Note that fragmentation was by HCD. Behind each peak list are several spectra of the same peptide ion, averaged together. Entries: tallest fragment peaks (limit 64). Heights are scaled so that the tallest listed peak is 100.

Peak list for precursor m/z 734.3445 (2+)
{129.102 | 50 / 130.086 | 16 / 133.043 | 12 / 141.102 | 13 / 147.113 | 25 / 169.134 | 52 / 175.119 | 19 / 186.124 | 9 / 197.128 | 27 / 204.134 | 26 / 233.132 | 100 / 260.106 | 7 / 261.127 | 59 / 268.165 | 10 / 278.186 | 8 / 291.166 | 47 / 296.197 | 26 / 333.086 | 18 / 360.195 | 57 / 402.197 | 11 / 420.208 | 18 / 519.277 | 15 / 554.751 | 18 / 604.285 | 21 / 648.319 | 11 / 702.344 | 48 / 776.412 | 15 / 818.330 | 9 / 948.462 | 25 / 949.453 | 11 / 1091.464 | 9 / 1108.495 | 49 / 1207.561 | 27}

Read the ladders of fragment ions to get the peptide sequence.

Precursor neutral mass is 1466.674 Da (m/z 734.3445, charge state 2+).

y series from the C-terminal end, starting value H2O + H+ (19.018):
y1 147.113: +128.095 = K
y2 204.134: +57.021 = G
y3 291.166: +87.032 = S
y4 420.208: +129.042 = E
y5 519.277: +99.069 = V
y6 648.319: +129.042 = E
y7 776.412: +128.093 = K
y9 948.462: +172.050 = a gap consistent with D + G
y 1108.495: +160.033 = a gap consistent with C + G
y 1207.561: +99.066 = V
Mass difference, last y ion to MH+: 260.12 = a gap consistent with L/I + M(+15.99), or P + Y

b ladder from the N-terminus, baseline proton = 1.007:
b2 261.127: +260.120 = a gap consistent with L/I + M(+15.99), or P + Y
b3 360.195: +99.068 = V

Combined: <260.120>V<160.033><172.050>KEVESGK. These steps give only the mass of each gap.

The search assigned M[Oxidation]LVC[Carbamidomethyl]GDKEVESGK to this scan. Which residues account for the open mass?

- M[Oxidation]L: calculated 260.119, observed 260.120
- C[Carbamidomethyl]: calculated 160.031, observed 160.033
- GD: calculated 172.048, observed 172.050
The whole peptide comes to 1466.675 Da, against 1466.674 measured.

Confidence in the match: confident
Ions assigned: y1 = 147.113, y2 = 204.134, y3 = 291.166, y4 = 420.208, y5 = 519.277, y6 = 648.319, y7 = 776.412, y9 = 948.462, y10 = 1108.495, y10^2 = 554.751, y11 = 1207.561, y11^2 = 604.285, b2 = 261.127, b3 = 360.195, y1-H2O = 129.102, y1-NH3 = 130.086, y2-H2O = 186.124, y4-H2O = 402.197, y10-NH3 = 1091.464, b2-CH4SO = 197.128, b3-CH4SO = 296.197, a2 = 233.132, p-CH4SO^2 = 702.344, internal VC[Carbamidomethyl] = 260.106, internal C[Carbamidomethyl]GD = 333.086, immonium C(cam) = 133.043, y9 isotope = 949.453